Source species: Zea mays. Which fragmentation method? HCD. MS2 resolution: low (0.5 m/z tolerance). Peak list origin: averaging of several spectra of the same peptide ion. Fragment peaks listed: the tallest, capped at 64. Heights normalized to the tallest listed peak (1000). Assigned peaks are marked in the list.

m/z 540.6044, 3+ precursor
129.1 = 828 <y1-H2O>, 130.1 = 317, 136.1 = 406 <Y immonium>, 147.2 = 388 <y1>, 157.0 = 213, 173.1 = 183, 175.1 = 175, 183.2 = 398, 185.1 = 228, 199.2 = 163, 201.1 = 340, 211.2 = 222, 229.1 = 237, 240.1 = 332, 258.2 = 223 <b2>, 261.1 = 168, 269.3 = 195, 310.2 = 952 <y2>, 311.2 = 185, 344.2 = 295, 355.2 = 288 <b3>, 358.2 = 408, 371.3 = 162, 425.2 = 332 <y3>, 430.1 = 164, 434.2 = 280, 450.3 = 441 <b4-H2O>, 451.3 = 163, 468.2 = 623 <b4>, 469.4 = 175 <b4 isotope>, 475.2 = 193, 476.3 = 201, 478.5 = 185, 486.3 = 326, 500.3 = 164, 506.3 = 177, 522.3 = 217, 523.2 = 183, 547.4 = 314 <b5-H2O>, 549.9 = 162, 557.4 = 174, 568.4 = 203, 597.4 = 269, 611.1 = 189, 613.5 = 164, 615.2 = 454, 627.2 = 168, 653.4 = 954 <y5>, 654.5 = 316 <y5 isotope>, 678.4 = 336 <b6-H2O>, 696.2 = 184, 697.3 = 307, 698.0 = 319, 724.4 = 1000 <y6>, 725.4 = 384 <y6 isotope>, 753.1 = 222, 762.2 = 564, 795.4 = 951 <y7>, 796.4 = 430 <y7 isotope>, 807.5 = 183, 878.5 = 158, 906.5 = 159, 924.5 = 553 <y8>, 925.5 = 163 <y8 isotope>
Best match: EKPLPMEAALN[Deamidated]DYK
Reliability: 99%
Alternative assignments: -
Molecular formula: C72H114N16O24S; Monoisotopic mass: 1618.7913 Da; Share of listed intensity explained: 49%; From protein: 4-hydroxy-7-methoxy-3-oxo-3,4-dihydro-2H-1,4-benzoxazin-2-yl glucoside beta-D-glucosidase 2, chloroplastic (GLU2, Q41761)